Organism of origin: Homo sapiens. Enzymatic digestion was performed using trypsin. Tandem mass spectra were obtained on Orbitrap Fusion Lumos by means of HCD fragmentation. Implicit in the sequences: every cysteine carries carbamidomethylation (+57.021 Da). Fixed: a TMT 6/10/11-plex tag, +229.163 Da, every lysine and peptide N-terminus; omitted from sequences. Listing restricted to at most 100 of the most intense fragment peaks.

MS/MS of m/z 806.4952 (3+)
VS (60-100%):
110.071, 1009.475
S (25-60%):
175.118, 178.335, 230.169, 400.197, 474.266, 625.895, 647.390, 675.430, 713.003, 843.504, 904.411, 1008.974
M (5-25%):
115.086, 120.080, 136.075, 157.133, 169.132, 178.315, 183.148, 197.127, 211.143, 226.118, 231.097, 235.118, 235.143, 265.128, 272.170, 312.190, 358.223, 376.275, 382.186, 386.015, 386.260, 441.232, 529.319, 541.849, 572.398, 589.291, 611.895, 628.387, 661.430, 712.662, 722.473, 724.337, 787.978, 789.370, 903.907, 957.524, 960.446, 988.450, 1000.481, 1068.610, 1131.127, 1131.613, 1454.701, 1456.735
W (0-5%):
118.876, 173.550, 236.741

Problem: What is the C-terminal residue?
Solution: Lysine (K)

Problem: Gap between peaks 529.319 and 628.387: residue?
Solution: Gap of 99.068 observed, consistent with residue mass 99.068 for valine (V).

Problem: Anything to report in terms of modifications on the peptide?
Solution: None to report.

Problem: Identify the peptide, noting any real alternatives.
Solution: {"GLEVPKPAVPQPVPSSK": 0.99}

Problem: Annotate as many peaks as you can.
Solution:
  647.39 y4
  230.17 whole tag
  625.90 b8++
  675.43 b9++
  843.50 y6
  541.85 b6++
  376.28 y1
  1068.61 y8
  787.98 b11++
  529.32 b3
  722.47 internal PKPAV
  628.39 b4